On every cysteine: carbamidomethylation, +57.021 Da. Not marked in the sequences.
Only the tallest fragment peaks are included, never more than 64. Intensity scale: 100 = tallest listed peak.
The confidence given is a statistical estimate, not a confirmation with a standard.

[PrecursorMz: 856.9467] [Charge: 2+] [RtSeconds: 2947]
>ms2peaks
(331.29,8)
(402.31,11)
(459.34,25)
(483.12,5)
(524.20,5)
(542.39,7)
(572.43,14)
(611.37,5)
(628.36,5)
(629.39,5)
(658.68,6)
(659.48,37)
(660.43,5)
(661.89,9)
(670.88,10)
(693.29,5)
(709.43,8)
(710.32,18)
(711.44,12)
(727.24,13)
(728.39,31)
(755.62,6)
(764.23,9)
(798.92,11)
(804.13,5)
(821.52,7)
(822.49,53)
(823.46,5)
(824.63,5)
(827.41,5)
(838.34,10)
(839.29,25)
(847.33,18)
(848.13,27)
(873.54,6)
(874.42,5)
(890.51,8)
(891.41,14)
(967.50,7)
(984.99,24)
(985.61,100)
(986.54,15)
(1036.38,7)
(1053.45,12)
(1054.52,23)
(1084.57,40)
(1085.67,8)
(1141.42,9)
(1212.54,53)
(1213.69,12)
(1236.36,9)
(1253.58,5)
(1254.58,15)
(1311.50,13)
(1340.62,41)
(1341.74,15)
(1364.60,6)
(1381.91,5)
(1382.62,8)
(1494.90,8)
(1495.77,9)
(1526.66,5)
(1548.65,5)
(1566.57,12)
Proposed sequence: GQ(deam)SVQQVYYSIGALAK, toss-up, 60%; or GQSVQ(deam)QVYYSIGALAK, long shot, 25%; or GQSVQQ(deam)VYYSIGALAK, long shot, 5%
The site of the modification is ambiguous.
Organism: Mus musculus
Observed mass: 1711.879 Da
What each peak is (best match): {"331.29": "y3", "402.31": "y4", "459.34": "y5", "483.12": "b5-H2O", "572.43": "y6", "611.37": "b6-H2O", "659.48": "y7", "660.43": "y7 isotope", "661.89": "y12-H2O++", "670.88": "y12++", "710.32": "b7-H2O", "728.39": "b7", "764.23": "y14++", "822.49": "y8", "823.46": "y8 isotope", "848.13": "parent-H2O++", "873.54": "b8-H2O", "891.41": "b8", "967.50": "y9-H2O", "985.61": "y9", "986.54": "y9 isotope", "1036.38": "b9-H2O", "1054.52": "b9", "1084.57": "y10", "1085.67": "y10 isotope", "1141.42": "b10", "1212.54": "y11", "1213.69": "y11 isotope", "1254.58": "b11", "1311.50": "b12", "1340.62": "y12", "1341.74": "y12 isotope", "1364.60": "b13-H2O", "1382.62": "b13", "1495.77": "b14", "1548.65": "b15-H2O"}

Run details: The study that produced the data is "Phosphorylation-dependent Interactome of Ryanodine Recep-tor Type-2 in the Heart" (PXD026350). Sample organism: Mus musculus. The study maps proteins that bind the cardiac ryanodine receptor RyR2 in mouse ventricles and asks how phosphorylation at serine 2814 changes these interactions. Wild-type ventricular lysates were pulled down with anti-RyR2 antibody, IgG isotype control or beads only. Parallel anti-RyR2 pull-downs were done from wild-type, S2814A (non-phosphorylatable) and S2814D (phosphomimetic) knock-in mice. The sample: material: heart ventricle lysate; treatment: IgG isotype control antibody. Proteins were cut into peptides with trypsin. Setup: LTQ Orbitrap Discovery, CID. Expect fragment mass errors of up to 0.5 m/z.